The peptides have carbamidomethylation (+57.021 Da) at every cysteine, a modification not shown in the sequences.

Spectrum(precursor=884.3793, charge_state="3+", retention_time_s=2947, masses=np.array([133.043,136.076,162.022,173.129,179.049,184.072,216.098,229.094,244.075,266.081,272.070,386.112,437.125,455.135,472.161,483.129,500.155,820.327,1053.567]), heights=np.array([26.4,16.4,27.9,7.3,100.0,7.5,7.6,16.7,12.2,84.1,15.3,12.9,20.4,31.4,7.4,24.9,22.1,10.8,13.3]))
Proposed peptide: (-17.03)-QCNNPPPQNGGRPCWGPAAETLSC [60%] or something else [40%]
Measured neutral mass: 2650.116 Da
Identified fragments: 179.049 (y(1)); 266.081 (y(2)); 272.070 (b(2)); 386.112 (b(3)); 500.155 (b(4)); 483.129 (b(4)-NH3); 244.075 (a(2)); 472.161 (a(4)); 229.094 (int. NN); 133.043 (immonium C(cam))

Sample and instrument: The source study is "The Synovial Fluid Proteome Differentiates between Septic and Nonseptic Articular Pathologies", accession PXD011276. Sample origin: Equus caballus. Sample details: material: synovial fluid; health: osteoarthritis; extract: ProteoMiner low-abundance protein enrichment, on-bead tryptic digest. Protein cleavage by trypsin. The data come from Q Exactive.